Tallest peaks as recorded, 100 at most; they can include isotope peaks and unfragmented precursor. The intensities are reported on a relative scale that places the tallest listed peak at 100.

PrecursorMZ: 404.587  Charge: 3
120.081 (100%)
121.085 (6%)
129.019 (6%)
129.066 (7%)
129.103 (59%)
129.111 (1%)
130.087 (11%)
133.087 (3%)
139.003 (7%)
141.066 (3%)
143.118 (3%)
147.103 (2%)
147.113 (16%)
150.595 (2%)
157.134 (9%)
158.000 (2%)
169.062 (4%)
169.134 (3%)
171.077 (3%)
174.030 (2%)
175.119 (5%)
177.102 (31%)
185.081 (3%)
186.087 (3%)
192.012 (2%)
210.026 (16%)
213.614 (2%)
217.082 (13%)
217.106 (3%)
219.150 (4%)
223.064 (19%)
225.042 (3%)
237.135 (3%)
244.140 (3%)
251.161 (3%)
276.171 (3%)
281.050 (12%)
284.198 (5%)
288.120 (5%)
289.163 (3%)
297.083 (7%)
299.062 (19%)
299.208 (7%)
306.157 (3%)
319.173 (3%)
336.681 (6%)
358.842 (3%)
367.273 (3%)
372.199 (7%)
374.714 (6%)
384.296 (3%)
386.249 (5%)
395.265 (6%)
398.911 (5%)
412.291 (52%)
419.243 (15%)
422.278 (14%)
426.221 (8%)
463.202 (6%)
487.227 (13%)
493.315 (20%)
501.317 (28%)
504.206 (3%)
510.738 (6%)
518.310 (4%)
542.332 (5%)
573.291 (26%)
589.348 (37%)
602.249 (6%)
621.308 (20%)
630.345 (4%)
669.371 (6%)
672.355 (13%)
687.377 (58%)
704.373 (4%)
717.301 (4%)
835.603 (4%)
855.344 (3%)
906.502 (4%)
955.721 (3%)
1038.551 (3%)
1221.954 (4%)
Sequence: KGILIGETRPK [98%]
Monoisotopic mass: 1210.7398 Da
Backbone bonds with an ion: 6 of 10
Assigned peaks: y(1) +K = 147.113, y(4) +TRP = 501.317, y(4)(2+) = 251.161, y(6) +GE = 687.377, y(10)(2+) = 542.332, b(3) +KGI = 299.208, b(4) +L = 412.291, y(1)-H2O = 129.103, y(1)-NH3 = 130.087, y(6)-H2O = 669.371, b(4)-NH3 = 395.265, a(4) = 384.296, parent-NH3(3+) = 398.911, GIL internal = 284.198, GET internal = 288.120
Apparently also in the isolation window: SRGADDNEVVFHNR (4+), giving y(1) = 175.119, b(2) = 244.140, y(2) = 289.163, b(4) = 372.199, y(3) = 426.221, b(5) = 487.227, y(4) = 573.291, y(5) = 672.355

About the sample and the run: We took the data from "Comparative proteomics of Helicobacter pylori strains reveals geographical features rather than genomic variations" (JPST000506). The sample: organism: Helicobacter pylori. Proteins were subjected to digestion with trypsin.